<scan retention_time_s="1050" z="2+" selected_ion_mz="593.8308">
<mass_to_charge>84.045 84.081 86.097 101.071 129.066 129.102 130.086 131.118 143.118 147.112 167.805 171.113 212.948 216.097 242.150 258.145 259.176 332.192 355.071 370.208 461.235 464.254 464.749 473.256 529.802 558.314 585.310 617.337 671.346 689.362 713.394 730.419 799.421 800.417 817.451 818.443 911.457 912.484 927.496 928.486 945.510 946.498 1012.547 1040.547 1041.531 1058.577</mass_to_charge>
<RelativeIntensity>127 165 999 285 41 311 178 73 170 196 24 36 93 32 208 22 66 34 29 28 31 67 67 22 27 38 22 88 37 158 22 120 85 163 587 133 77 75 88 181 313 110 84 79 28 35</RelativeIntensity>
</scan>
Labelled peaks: imm(L/I) = 86.097 | y7+ = 817.451 | y8+ = 945.510 | y1-H2O+ = 129.102 | a2+ = 101.071 | b3+ = 242.150 | y1+ = 147.112 | y8-NH3+ = 928.486 | y1-NH3+ = 130.086 | internal-GL-CO = 143.118 | imm(K-NH3) = 84.081 | y7-NH3+ = 800.417 | imm(E-H2O) = 84.045 | y6+ = 730.419 | y5+ = 617.337 | y8-H2O+ = 927.496 | a10+ = 1012.547 | b10+ = 1040.547 | b9+ = 912.484 | y8-H2O++ = 464.254 | y8-NH3++ = 464.749 | b2+ = 129.066 | y10++ = 558.314 | internal-GL = 171.113 | y3+ = 332.192 | internal-QS = 216.097 | y4+ = 461.235 | b4+ = 370.208 | y9++ = 529.802 | p-NH3++ = 585.310 | y6-NH3+ = 713.394 | y8++ = 473.256 | y2-NH3+ = 258.145
First choice: AGLQSLREGQK
ID confidence: firm
Precursor error: +0.4 ppm
Bond coverage: 10 of 10
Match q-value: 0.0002
Protein match: Cold-shock DNA-binding protein family (SAMN04488557_2673, A0A1I7NPY7)
Location: 37-47
Measured neutral mass: 1185.647 Da

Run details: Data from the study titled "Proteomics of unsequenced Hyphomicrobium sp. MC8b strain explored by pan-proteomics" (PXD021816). In terms of species, the sample is from Hyphomicrobium sp. MC8b. Protease for the digest: trypsin. Spectra from Q Exactive HF.